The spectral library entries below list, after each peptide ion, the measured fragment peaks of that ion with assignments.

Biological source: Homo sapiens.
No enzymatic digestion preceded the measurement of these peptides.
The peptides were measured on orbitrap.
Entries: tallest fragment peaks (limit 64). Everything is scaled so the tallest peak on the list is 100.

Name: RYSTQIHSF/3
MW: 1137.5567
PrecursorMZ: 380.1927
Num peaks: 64
120.08 100 imm(F)
123.08 8
125.07 19
129.10 41
132.10 6
136.08 54 imm(Y)
153.07 16
159.09 14
166.09 28 y(1)
170.06 13
171.11 9
174.11 17
182.08 8
189.11 6
192.12 40
199.11 12
215.13 45
223.11 6
223.16 8 int IH-CO
225.10 21 int HS
239.13 6
245.13 7
251.15 40 int IH
253.12 10 y(2)
255.16 6
257.12 7
259.12 6
263.15 7
267.11 11
275.15 20
276.18 16
283.13 9
283.15 11
288.18 7
292.16 29
292.18 34 a(2)
303.15 6 b(2)-NH3
311.15 10
313.21 12
320.17 60 b(2)
331.12 20
334.19 6
338.18 6 int IHS
361.20 6
362.18 21
362.22 20
372.17 19 y(3)-H2O
389.19 32 b(3)-H2O
390.18 30 y(3)
407.20 33 b(3)
444.24 10
448.23 6
449.21 9
467.24 16
480.26 16 a(4)
485.25 6 y(4)-H2O
490.24 17 b(4)-H2O
503.27 10 y(4)
508.25 12 b(4)
525.28 20
596.29 7
614.29 20 y(5)-NH3
668.35 15
927.45 7
ID confidence: 99%

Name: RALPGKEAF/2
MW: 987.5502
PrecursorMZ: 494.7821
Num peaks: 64
72.08 21
74.06 6
83.69 8
83.71 23
83.72 8
84.04 8 imm(E-H2O)
84.08 52 imm(K-NH3)
86.10 93 imm(L/I)
88.08 6
102.06 13 imm(E)
105.03 8
110.07 12
118.09 6
120.08 28 imm(F)
129.10 60
130.76 11
130.77 10
130.78 23
130.80 16
132.10 20
136.08 19
139.12 29
166.09 56 y(1)
173.09 11 int EA-CO
173.13 8
188.07 6
195.11 8
201.09 7 int EA
201.12 10
203.14 6
211.14 7
215.14 8
228.15 6 b(2)
229.12 6
233.15 18
235.14 15
237.12 34 y(2)
247.13 6
263.14 28
283.18 7 int PGK
301.13 12
313.23 6 a(3)
341.23 51 b(3)
379.74 19
403.73 6 b(8)-NH3++
405.10 7
412.21 6
421.25 12
425.74 7
471.78 8
477.82 8
483.25 12 int PGKEA
512.33 49
576.33 9
609.81 7
623.40 49 b(6)
648.33 9 y(6)
734.43 76 b(7)-H2O
752.44 100 b(7)
795.48 21 a(8)
823.48 94 b(8)
871.55 35
970.54 14
1246.61 24
ID confidence: 99%

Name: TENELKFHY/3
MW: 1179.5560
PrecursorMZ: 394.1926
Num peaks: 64
120.08 17 imm(F)
129.10 24
130.09 2
136.08 30 imm(Y)
138.06 5
140.07 7
165.06 9
166.09 5
168.07 3
181.06 4
181.10 4
182.08 9 y(1)
185.09 5
187.09 2
189.11 2
199.07 5
201.11 12
203.10 11 a(2)
209.06 2
213.09 4 b(2)-H2O
216.10 5
226.08 9
229.10 8
231.10 4 b(2)
244.09 8
244.21 3
253.14 8
257.14 4
263.14 100
263.20 2
268.11 2
285.14 14
301.13 3 y(2)-H2O
311.15 3
311.86 4
319.14 24 y(2)
333.11 7
338.10 3
344.88 4
346.18 3
348.11 2
355.13 5
376.15 2
385.24 2
413.23 4 int KFH
466.21 12 y(3)
483.27 5
498.32 3
500.29 2
526.32 3 int LKFH
531.76 2
594.30 11 y(4)
627.36 2
637.35 2
655.35 2
707.39 9 y(5)
743.37 5
802.47 11
818.42 9 y(6)-H2O
836.43 4 y(6)
852.44 4
876.39 4
893.41 17
919.49 3
ID confidence: 99%

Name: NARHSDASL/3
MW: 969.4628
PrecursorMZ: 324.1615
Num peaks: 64
120.08 13
129.10 67
130.09 10
132.05 4
132.10 14 y(1)
136.08 11
142.09 6
147.11 9
152.06 4
173.13 4
175.12 7
180.10 4
193.07 4
194.08 6
197.13 20
226.13 5
226.16 4
235.19 3
257.12 4
259.09 6
264.99 4
271.12 5
278.02 5
278.10 4
278.15 4
281.12 4
283.64 5 b(5)++
296.18 7
306.13 15
306.17 23
307.16 6
311.15 7
315.17 19
317.19 5
332.15 6 b(6)-H2O++
342.19 7 b(3)
374.25 3
376.68 5 b(7)++
378.20 3
384.27 3
387.13 5
404.23 5
411.19 3 b(8)-H2O++
440.26 2
445.29 21
462.22 3 b(4)-NH3
469.36 2
475.25 3
479.25 16 b(4)
496.23 5 int RHSD
527.21 5
552.32 3
567.27 4
573.39 6
577.25 21
611.30 11
616.31 3
664.28 14 b(6)-NH3
681.31 100 b(6)
717.31 5
734.34 5 b(7)-H2O
735.33 2 b(7)-NH3
752.35 3 b(7)
1001.45 2
ID confidence: 99%